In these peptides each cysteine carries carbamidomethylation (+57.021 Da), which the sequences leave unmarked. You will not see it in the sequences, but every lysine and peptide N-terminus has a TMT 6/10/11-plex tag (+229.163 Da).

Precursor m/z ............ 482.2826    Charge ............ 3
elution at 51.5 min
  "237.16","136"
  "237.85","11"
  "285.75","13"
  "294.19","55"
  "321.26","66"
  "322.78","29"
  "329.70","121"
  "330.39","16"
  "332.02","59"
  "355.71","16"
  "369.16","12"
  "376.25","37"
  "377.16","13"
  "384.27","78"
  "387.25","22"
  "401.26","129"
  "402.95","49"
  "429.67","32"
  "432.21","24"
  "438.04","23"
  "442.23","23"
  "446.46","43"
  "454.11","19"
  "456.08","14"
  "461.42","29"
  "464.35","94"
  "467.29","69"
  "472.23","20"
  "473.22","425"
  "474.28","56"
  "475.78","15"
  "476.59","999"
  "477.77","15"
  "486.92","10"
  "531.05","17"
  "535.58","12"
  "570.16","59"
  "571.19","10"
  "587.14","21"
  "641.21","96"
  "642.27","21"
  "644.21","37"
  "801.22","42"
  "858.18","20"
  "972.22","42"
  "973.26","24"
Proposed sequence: VIQACGNPK
Match confidence: 0.99
Molecular formula: C57[13C]8H111N15[15N]2O17S
Precursor error: -1.0 ppm
Bond coverage: 7 of 8
Protein match: Glypican-1 (Gpc1, Q9QZF2)
Species: Mus musculus
Measured neutral mass: 1443.826 Da
Peak labels:
y2^2: 237.16
y3^2: 294.19
b4^2: 321.26
y4^2: 322.78
y1: 376.25
y1 iso1: 377.16
b5^2: 401.26
y6^2: 438.04
b2: 442.23
y2: 473.22
y2 iso1: 474.28
y3: 587.14
b4: 641.21
b4 iso1: 642.27
y4: 644.21
b5: 801.22
b7: 972.22
b7 iso1: 973.26

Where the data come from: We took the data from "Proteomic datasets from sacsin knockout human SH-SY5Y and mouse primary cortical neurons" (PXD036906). organism=Mus musculus. The proteins had been digested by trypsin. Fragmentation mode: CID. The fragment scans are low resolution (about ±0.5 m/z).